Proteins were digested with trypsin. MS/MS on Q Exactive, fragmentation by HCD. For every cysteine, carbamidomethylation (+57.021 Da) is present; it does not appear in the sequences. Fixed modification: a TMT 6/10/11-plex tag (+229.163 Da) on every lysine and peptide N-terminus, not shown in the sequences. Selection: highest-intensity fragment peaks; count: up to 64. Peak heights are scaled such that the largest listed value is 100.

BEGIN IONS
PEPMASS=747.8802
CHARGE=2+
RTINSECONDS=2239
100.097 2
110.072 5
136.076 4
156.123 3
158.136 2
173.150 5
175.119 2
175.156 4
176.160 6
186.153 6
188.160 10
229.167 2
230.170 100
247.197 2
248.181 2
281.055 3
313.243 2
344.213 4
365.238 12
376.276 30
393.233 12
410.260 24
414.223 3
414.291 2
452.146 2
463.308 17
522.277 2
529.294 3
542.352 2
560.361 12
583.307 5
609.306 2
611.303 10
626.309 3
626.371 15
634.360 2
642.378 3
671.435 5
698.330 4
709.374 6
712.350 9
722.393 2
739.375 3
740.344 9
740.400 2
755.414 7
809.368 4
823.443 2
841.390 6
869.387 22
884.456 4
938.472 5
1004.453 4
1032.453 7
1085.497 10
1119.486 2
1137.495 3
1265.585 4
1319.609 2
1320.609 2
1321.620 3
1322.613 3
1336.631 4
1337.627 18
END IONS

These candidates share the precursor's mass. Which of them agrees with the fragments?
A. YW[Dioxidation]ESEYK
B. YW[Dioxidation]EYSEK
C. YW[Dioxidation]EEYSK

The answer is YW[Dioxidation]EEYSK, option C. Matching the b and y ions to the spectrum gives 7 for A, 7 for B and 11 for C.

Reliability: 0.90
Annotation:
376.276: y1
463.308: y2
626.371: y3
755.414: y4
884.456: y5
393.233: b1
611.303: b2
740.344: b3
869.387: b4
1032.453: b5
1119.486: b6
1085.497: y6-NH3
365.238: a1
583.307: a2
712.350: a3
841.390: a4
1004.453: a5
136.076: immonium Y
230.170: intact tag